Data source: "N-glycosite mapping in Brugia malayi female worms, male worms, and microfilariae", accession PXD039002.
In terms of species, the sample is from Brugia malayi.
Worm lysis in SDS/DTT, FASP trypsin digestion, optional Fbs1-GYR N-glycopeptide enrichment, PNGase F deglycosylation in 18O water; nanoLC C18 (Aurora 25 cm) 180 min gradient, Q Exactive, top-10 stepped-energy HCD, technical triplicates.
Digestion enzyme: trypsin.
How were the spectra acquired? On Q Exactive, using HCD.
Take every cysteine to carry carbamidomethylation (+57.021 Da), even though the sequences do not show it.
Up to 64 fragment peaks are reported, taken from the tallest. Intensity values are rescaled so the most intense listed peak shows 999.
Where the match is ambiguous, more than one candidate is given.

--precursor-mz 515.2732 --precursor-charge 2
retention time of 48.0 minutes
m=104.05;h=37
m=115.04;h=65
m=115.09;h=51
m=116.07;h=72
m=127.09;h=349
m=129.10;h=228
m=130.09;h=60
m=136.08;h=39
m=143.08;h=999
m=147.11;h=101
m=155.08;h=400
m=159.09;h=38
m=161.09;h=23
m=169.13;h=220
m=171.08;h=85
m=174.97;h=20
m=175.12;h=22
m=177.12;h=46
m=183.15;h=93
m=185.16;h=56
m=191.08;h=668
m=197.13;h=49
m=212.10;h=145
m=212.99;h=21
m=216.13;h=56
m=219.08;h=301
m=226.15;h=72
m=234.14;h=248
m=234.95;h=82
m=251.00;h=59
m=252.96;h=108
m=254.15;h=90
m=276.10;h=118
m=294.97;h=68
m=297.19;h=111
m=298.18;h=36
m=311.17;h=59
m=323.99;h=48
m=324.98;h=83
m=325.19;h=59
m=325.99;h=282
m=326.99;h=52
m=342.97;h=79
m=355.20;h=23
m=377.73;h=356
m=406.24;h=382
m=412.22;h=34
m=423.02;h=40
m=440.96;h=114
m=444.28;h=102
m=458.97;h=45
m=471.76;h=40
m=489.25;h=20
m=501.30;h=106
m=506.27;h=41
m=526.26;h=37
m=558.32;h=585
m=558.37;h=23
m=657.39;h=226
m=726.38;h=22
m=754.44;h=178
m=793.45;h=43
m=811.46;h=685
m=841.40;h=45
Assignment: SMGPVGGPLSK (prob. 75%) / SMGPVGGPISK (prob. 25%)
Observed mass: 1028.532 Da
Identified fragments for the first candidate:
104.05  imm(M)
127.09  internal GP-CO
129.10  y1-H2O
130.09  y1-NH3
147.11  y1
155.08  internal GP
169.13  internal PV-CO
191.08  a2
197.13  internal PV
212.10  internal GGP
216.13  y2-H2O
219.08  b2
234.14  y2
254.15  internal GPV
276.10  b3
298.18  internal PLS
311.17  internal GPVG
325.19  internal GGPL
355.20  internal GPLS
377.73  y8^2+
406.24  y9^2+
444.28  y4
471.76  y10^2+
501.30  y5
506.27  prec-H2O^2+
558.32  y6
657.39  y7
754.44  y8
793.45  y9-H2O
811.46  y9